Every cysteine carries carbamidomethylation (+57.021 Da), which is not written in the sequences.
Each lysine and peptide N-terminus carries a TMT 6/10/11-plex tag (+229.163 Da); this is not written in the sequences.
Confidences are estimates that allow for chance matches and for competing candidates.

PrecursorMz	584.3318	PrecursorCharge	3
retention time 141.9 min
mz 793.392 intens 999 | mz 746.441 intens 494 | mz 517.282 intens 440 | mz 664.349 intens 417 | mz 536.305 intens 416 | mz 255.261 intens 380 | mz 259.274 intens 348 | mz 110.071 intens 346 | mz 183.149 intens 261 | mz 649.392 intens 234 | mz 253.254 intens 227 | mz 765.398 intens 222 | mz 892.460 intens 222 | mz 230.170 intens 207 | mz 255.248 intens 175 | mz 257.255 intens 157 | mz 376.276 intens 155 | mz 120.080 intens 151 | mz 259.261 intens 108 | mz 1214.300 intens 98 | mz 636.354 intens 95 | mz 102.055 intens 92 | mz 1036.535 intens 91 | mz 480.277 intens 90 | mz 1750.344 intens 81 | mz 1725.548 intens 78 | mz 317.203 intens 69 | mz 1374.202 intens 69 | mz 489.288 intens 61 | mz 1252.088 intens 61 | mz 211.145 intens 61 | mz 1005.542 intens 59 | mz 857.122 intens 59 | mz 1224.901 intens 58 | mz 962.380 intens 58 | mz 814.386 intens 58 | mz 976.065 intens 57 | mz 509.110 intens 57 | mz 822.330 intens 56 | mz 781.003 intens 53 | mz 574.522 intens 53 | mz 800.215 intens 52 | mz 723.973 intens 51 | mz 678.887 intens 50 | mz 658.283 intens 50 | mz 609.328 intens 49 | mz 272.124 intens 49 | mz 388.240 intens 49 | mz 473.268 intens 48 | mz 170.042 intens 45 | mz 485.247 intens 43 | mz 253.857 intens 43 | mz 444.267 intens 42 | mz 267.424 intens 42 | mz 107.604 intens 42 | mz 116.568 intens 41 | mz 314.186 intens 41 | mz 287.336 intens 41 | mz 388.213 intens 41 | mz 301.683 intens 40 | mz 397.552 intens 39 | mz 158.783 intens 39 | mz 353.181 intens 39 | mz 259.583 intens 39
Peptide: SAEFEVLPICK
Match probability: 99%
Formula: C74[13C]8H133N15[15N]2O22S
Theoretical neutral mass: 1749.9741 Da
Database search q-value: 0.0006
Protein's organism: Mytilus galloprovincialis
Neutral mass: 1749.974 Da
Peak identities:
102.055  Imm-E
120.080  Imm-F
183.149  int(LP-CO)
211.145  int(LP)
230.170  intact tag
317.203  b1+
376.276  y1+
388.240  b2+
489.288  a3+
517.282  b3+
536.305  y2+
636.354  a4+
649.392  y3+
664.349  b4+
746.441  y4+
765.398  a5+
793.392  b5+
892.460  b6+
1005.542  b7+

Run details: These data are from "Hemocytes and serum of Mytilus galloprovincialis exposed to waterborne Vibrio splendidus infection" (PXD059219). Organism(s): Mytilus galloprovincialis. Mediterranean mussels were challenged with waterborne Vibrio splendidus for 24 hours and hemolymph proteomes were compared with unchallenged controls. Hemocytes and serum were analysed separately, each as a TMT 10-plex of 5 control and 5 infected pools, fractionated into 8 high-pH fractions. Hemolymph pools centrifuged into hemocytes and serum; urea/thiourea/CHAPS lysis, acetone precipitation, TCEP/IAA, trypsin digestion; TMT-10plex labelling (5 control, 5 infected), high-pH reversed-phase fractionation into 8 fractions; nanoLC-MS/MS on LTQ-Orbitrap Elite. The sample: run type: fraction series; material: hemocytes; tmt mix: 5 control and 5 Vibrio splendidus infected pools; fraction: high pH fraction 5. The proteins underwent trypsin digestion. Analysis was carried out on LTQ Orbitrap Elite.